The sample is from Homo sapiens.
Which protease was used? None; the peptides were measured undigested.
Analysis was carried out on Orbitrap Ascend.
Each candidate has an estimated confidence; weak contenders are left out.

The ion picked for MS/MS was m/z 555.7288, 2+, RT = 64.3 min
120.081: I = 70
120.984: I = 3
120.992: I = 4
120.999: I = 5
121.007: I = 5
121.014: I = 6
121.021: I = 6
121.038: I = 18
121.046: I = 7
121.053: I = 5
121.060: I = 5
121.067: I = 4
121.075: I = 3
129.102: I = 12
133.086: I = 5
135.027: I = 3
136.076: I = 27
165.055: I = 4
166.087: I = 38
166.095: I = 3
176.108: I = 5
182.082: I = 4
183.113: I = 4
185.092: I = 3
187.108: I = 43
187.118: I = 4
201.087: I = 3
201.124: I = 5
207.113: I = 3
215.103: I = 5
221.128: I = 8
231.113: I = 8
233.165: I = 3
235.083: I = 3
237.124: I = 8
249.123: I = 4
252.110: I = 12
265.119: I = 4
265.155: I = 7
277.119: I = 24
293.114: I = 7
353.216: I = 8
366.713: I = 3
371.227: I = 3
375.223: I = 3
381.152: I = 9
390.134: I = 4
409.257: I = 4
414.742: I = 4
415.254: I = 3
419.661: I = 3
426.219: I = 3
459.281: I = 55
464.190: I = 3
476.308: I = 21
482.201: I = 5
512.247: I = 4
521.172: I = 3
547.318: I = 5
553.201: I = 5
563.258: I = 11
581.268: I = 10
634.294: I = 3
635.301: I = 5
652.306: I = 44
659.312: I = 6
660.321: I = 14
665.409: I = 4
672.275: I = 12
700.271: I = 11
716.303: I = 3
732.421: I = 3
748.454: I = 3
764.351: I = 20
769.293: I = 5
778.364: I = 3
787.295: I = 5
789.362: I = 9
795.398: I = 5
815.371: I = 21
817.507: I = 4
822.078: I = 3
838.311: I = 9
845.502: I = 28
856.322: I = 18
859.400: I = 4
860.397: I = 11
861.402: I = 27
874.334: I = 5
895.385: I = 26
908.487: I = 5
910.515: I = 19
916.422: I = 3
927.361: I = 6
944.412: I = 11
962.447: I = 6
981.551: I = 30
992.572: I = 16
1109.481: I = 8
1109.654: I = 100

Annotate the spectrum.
{"y1 +F": 166.087, "y2 +A": 237.124, "b2 +NH": 252.110, "b3 +E": 381.152, "b5 +DG": 553.201, "b6 +F": 700.271, "b7 +S": 787.295, "b8 +S": 874.334, "b2-NH3": 235.083, "b7-H2O": 769.293, "b8-H2O": 856.322, "b9-H2O": 927.361, "a6": 672.275, "F immonium": 120.081}

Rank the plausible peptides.
NHEDGFSSAF (confidence 99%)
Looks chimeric with: NHETVAYEF, charge 2, m/z 555.25; its peaks: b4 482.201, b5 581.268, b6 652.306, b7 815.371, b8 944.412